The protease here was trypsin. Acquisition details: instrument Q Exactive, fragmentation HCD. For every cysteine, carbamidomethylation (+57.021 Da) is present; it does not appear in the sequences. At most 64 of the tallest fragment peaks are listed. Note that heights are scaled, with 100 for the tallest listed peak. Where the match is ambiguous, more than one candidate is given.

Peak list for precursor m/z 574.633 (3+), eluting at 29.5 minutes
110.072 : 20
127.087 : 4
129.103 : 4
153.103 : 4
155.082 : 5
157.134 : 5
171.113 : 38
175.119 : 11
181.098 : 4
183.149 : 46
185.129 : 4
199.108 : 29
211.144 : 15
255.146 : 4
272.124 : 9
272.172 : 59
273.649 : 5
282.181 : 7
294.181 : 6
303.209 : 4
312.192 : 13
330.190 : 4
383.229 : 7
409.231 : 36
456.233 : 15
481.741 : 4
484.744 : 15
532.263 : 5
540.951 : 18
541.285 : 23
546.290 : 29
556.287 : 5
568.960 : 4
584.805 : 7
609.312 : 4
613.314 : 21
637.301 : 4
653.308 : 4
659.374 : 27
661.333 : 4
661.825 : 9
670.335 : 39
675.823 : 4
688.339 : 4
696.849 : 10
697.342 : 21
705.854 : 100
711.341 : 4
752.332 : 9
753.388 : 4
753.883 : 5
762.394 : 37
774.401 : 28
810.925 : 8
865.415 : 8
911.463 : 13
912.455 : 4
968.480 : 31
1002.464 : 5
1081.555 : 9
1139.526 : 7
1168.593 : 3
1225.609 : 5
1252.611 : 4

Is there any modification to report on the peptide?
No modifications to list.

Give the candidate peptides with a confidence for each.
TPIANGSLGHDIHHPR (confidence 99%)

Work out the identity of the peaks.
y13++ (705.854); y2 (272.172); internal-PI-CO (183.149); y12++ (670.335); a2 (171.113); y14++ (762.394); y3 (409.231); y8 (968.480); y4 (546.290); b2 (199.108); y6 (774.401); y5 (659.374); y9++ (541.285); y13-NH3++ (697.342); y11++ (613.314); imm H (110.072); y15+++ (540.951); internal-PI (211.144); y7++ (456.233); y8++ (484.744); y7 (911.463); b3 (312.192); y1 (175.119); y13-H2O++ (696.849); y12-NH3++ (661.825); y15++ (810.925); b4 (383.229); internal-PIA (282.181); y10++ (584.805); b3-H2O (294.181); y14-NH3++ (753.883); internal-IA-CO (157.134); y11 (1225.609); y4++ (273.649); b11++ (532.263); y5++ (330.190); internal-IA (185.129); y12-H2O++ (661.333); b2-H2O (181.098); precursor-NH3+++ (568.960); y14-H2O++ (753.388); y2-NH3 (255.146); y10 (1168.593)